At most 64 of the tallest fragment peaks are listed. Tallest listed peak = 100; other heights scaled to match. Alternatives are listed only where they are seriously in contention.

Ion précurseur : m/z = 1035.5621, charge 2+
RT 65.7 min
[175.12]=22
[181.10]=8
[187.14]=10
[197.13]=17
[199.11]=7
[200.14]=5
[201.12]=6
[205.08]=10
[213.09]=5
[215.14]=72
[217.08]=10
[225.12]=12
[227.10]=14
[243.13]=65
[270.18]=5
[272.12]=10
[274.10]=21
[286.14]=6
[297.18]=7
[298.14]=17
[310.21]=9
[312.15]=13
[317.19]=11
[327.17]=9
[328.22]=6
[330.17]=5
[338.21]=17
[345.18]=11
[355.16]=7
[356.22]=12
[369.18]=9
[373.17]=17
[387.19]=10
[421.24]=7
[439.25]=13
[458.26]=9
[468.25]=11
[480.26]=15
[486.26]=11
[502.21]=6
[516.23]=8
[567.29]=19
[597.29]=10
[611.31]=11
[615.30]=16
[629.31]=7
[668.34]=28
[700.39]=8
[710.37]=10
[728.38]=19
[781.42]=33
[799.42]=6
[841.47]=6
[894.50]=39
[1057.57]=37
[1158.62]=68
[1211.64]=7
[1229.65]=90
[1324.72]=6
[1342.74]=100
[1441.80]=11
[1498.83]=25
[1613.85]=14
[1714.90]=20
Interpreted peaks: y1 175.12 | y3 317.19 | y4 480.26 | y5 567.29 | y6 668.34 | y7 781.42 | y8 894.50 | y9 1057.57 | y10 1158.62 | y11 1229.65 | y12 1342.74 | y13 1441.80 | y14 1498.83 | y15 1613.85 | y16 1714.90 | b2 243.13 | b3 356.22 | b6 629.31 | b7 728.38 | b8 841.47 | y11-H2O 1211.64 | y12-H2O 1324.72 | b2-H2O 225.12 | b3-H2O 338.21 | b4-H2O 439.25 | b6-H2O 611.31 | b7-H2O 710.37 | a2 215.14 | a3 328.22 | a7 700.39 | internal-TD 217.08 | internal-GVL 270.18 | internal-DGV 272.12 | internal-TDG 274.10 | internal-ITD-H2O 312.15 | internal-ITD 330.17 | internal-TDGV 373.17 | internal-ITDG 387.19
Putative peptide: EIITDGVLATYLLTSYAAR
Confidence in the match: 0.99
Modified residues: none; Theoretical neutral mass: 2069.1045 Da; Precursor mass error: +2.5 ppm; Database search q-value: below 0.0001; Order taken from the database: E1-I2

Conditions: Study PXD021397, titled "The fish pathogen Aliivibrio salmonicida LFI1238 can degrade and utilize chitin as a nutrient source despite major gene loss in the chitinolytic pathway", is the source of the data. The sample derives from Aliivibrio salmonicida LFI1238. Digestion enzyme: trypsin. The spectra come from Q Exactive, and fragmentation was by HCD.